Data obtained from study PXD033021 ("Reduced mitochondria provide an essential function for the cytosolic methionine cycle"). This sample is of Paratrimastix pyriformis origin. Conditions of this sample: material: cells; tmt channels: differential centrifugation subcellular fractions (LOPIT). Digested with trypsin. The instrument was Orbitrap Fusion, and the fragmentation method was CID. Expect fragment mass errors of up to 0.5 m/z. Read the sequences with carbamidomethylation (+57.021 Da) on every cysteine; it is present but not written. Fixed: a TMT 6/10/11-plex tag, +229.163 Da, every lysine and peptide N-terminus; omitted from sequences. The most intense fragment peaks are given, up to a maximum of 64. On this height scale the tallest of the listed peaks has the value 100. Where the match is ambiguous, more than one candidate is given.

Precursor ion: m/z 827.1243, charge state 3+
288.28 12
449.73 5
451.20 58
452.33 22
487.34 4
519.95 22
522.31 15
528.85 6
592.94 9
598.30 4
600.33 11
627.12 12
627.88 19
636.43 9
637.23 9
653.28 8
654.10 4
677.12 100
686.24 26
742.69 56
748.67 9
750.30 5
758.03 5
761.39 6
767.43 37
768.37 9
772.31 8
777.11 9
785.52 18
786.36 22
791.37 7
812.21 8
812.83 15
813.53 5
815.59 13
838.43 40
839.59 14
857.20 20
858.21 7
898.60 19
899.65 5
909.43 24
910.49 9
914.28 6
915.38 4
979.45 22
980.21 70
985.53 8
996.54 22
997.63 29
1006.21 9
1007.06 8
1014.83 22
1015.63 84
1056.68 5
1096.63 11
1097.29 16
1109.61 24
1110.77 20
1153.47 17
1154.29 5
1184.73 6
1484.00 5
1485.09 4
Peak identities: {"288.28": "y_2", "451.20": "y_3", "452.33": "y_3 isotope", "487.34": "b_3", "522.31": "y_4", "528.85": "b_9^2+", "592.94": "b_10^2+", "600.33": "b_4", "636.43": "b_11^2+ or y_5-NH3", "653.28": "y_5", "654.10": "y_5 isotope", "677.12": "b_12-H2O^2+", "686.24": "b_12^2+", "742.69": "b_13^2+", "750.30": "y_6-NH3", "767.43": "y_6", "768.37": "y_6 isotope", "777.11": "b_14-H2O^2+", "785.52": "b_6", "786.36": "b_14^2+", "791.37": "y_15^2+", "838.43": "y_7", "839.59": "y_7 isotope", "857.20": "b_16^2+", "898.60": "b_7", "899.65": "b_7 isotope", "909.43": "y_8", "910.49": "y_8 isotope", "914.28": "b_17^2+", "979.45": "y_9-NH3 or b_18^2+", "985.53": "b_8", "996.54": "y_9", "1006.21": "b_19-H2O^2+", "1056.68": "b_9", "1096.63": "b_20^2+", "1109.61": "y_10", "1110.77": "y_10 isotope", "1153.47": "b_21^2+", "1184.73": "b_10", "1484.00": "b_13", "1485.09": "b_13 isotope"}
Proposed sequence: ASVLGQLSAQSVLSAANMAYLR, 99%
Modified residues: only the fixed ones | Theoretical neutral mass: 2478.3467 Da | Error: +1.7 ppm | Explained intensity: 66% | Source protein: EGF-like domain-containing protein (PAPYR_5007, A0ABQ8UNW8) | Precursor neutral mass: 2478.351 Da